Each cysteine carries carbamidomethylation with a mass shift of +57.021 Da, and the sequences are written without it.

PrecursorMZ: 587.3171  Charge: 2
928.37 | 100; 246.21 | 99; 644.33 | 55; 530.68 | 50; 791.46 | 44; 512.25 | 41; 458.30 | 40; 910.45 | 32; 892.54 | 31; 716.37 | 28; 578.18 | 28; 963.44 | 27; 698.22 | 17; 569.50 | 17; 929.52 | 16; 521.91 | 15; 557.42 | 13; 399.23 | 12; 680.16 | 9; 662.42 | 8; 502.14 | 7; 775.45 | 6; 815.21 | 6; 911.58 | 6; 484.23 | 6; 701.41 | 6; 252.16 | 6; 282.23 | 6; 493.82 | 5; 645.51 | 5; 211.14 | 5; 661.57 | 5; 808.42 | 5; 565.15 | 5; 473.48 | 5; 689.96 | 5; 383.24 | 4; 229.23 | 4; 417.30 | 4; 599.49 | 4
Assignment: LPATFSVPDAR
Confidence: almost certain, 99%
Modifications: none
Chemical formula: C53H84N14O16
Bonds covered: 7 of 10
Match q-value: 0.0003
Order taken from the database: L1-P2, P8-D9, A10-R11
Explained peaks:
928.37 | 100 <b9+>; 246.21 | 99 <y2+>; 644.33 | 55 <y6+>; 530.68 | 50 <?>; 791.46 | 44 <y7+>; 512.25 | 41 <b5-H2O+>; 458.30 | 40 <y4+>; 910.45 | 32 <b9-H2O+>; 892.54 | 31 <y8+>; 716.37 | 28 <b7+>; 578.18 | 28 <parent-H2O++>; 963.44 | 27 <y9+>; 698.22 | 17 <?>; 569.50 | 17 <?>; 929.52 | 16 <b9+ isotope>; 521.91 | 15 <y10-H2O++>; 557.42 | 13 <y5+>; 399.23 | 12 <?>; 680.16 | 9 <?>; 662.42 | 8 <?>; 502.14 | 7 <?>; 775.45 | 6 <?>; 815.21 | 6 <?>; 911.58 | 6 <b9-H2O+ isotope>; 484.23 | 6 <?>; 701.41 | 6 <?>; 252.16 | 6 <?>; 282.23 | 6 <b3+>; 493.82 | 5 <?>; 645.51 | 5 <y6+ isotope>; 211.14 | 5 <b2+>; 661.57 | 5 <?>; 808.42 | 5 <?>; 565.15 | 5 <?>; 473.48 | 5 <?>; 689.96 | 5 <?>; 383.24 | 4 <b4+>; 229.23 | 4 <y2-NH3+>; 417.30 | 4 <?>; 599.49 | 4 <b6-H2O+>

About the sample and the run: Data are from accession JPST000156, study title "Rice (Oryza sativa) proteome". The sample analysed here came from Oryza sativa. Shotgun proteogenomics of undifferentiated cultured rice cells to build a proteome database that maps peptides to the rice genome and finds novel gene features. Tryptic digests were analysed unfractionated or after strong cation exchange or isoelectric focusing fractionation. The sample: material: undifferentiated cultured cells; extract: tryptic digest. For digestion, trypsin was used. Spectra from LTQ Orbitrap. Expect fragment mass errors of up to 0.5 m/z.